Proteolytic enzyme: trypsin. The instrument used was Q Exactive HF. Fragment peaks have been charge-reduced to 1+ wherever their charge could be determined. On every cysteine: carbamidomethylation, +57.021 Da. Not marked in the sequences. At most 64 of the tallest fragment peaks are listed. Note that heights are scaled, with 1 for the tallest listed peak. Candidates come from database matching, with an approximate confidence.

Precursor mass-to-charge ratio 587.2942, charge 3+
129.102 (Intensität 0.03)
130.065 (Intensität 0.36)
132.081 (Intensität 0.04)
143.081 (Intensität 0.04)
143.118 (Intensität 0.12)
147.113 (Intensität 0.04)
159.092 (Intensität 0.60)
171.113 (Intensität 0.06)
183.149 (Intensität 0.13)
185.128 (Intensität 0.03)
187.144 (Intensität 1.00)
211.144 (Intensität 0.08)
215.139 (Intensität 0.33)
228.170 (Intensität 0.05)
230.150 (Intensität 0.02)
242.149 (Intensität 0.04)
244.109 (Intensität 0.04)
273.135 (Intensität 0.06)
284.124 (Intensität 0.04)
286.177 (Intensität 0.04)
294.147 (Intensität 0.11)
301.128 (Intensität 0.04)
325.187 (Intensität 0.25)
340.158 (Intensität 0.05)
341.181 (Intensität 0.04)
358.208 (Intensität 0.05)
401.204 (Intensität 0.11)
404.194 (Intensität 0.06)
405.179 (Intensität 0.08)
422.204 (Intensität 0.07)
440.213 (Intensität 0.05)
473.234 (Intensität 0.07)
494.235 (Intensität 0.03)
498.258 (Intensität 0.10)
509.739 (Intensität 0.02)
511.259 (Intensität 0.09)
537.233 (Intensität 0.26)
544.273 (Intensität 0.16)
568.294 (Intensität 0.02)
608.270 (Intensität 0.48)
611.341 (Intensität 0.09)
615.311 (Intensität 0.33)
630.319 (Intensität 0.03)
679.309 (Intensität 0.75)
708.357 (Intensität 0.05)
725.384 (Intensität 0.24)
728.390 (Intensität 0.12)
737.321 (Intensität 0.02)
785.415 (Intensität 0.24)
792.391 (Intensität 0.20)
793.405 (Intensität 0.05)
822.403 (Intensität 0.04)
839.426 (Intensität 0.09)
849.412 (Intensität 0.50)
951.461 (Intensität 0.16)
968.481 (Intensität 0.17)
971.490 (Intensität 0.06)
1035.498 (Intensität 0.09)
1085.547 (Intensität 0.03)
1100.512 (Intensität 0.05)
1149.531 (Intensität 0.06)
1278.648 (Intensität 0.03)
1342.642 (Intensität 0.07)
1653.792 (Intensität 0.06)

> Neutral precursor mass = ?
Using (m/z − 1.00728) × 3, the mass is 1758.861 Da.

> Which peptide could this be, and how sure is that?
TLADPLNWGLAADQM(ox)K - secure

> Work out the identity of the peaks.
y1 +K at 147.113, y2 +M(ox) at 294.147, y3 +Q at 422.204, y4 +D at 537.233, y5 +A at 608.270, y6 +A at 679.309, y6^2+ at 340.158, y7 +L at 792.391, y8 +G at 849.412, y9 +W at 1035.498, y10 +N at 1149.531, b2 +TL at 215.139, b3 +A at 286.177, b4 +D at 401.204, b5 +P at 498.258, b6 +L at 611.341, b7 +N at 725.384, b9 +WG at 968.481, y1-H2O at 129.102, y2-CH4SO at 230.150, y3-CH4SO at 358.208, y3-H2O at 404.194, y3-NH3 at 405.179, y4-CH4SO at 473.234, y5-CH4SO at 544.273, y6-CH4SO at 615.311, y7-CH4SO at 728.390, y8-CH4SO at 785.415, y9-CH4SO at 971.490, y9-NH3^2+ at 509.739, y12-NH3 at 1342.642, b7-NH3 at 708.357, b9-NH3 at 951.461, a2 at 187.144, int(AA) at 143.081, int(GL-CO) at 143.118, int(GL) at 171.113, int(PL-CO) at 183.149, int(LA) at 185.128, int(PL) at 211.144, int(GLA) at 242.149, int(WG) at 244.109, int(NW-CO) at 273.135, int(ADP) at 284.124, int(NW) at 301.128, int(PLN) at 325.187, int(DPLN) at 440.213, imm W at 159.092

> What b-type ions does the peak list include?
b2, b3, b4, b5, b6, b7 and b9.

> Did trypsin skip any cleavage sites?
No missed cleavages.

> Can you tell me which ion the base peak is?
Ion: a2. m/z: 187.144. Corresponds to the first 2 residues (TL), charge 1+, minus CO.

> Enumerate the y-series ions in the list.
y1, y2, y3, y4, y5, y6, y7, y8, y9 and y10.